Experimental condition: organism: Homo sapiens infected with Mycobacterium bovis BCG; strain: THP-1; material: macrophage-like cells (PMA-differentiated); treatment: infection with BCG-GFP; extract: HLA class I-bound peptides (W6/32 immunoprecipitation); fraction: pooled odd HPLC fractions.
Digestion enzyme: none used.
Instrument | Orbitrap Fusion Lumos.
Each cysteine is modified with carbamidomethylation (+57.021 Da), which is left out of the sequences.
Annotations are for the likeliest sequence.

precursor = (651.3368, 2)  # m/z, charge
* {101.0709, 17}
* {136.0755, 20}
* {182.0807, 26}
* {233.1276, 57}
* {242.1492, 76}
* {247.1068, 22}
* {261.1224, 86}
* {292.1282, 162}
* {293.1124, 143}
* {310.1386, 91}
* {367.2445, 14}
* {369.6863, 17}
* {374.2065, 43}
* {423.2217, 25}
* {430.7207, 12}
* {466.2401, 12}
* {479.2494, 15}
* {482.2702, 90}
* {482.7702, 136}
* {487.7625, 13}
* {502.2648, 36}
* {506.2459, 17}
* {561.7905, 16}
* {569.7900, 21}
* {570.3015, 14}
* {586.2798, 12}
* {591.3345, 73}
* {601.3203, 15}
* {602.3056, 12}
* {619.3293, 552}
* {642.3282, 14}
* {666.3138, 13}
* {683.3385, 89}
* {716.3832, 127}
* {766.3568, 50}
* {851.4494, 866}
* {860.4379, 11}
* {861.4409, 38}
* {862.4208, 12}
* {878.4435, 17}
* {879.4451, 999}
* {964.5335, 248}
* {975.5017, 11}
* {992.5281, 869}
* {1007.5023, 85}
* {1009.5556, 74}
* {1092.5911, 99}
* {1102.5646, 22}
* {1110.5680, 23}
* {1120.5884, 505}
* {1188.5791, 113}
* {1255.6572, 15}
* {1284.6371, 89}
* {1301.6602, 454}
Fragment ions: 101.0709 = immonium Q; 136.0755 = immonium Y; 182.0807 = y1+; 233.1276 = internal PY-CO; 242.1492 = internal IQ; 261.1224 = internal PY; 292.1282 = y2-H2O+; 293.1124 = y2-NH3+; 310.1386 = y2+; 367.2445 = b3+; 374.2065 = internal PYI; 423.2217 = y3+; 482.2702 = b4+; 487.7625 = b8-H2O++; 502.2648 = internal PYIQ; 506.2459 = internal PRDH; 586.2798 = y4+; 591.3345 = a5+; 601.3203 = b5-H2O+; 602.3056 = b5-NH3+; 619.3293 = b5+; 642.3282 = precursor-H2O++; 666.3138 = y5-NH3+; 683.3385 = y5+; 716.3832 = b6+; 766.3568 = internal PRDHPY; 851.4494 = a7+; 861.4409 = b7-H2O+; 862.4208 = b7-NH3+; 879.4451 = b7+; 964.5335 = a8+; 975.5017 = b8-NH3+; 992.5281 = b8+; 1092.5911 = a9+; 1120.5884 = b9+; 1188.5791 = y9+; 1301.6602 = precursor+
Possible identities:
1) IPRDHPYIQY	high
Modifications: none
Calculated monoisotopic mass: 1300.6564 Da
Matched intensity: 91%
Backbone bonds with an ion: 8 of 9
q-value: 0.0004
Source protein: Symplekin (SYMPK, Q92797)
Location: 216-225
Observed mass: 1300.659 Da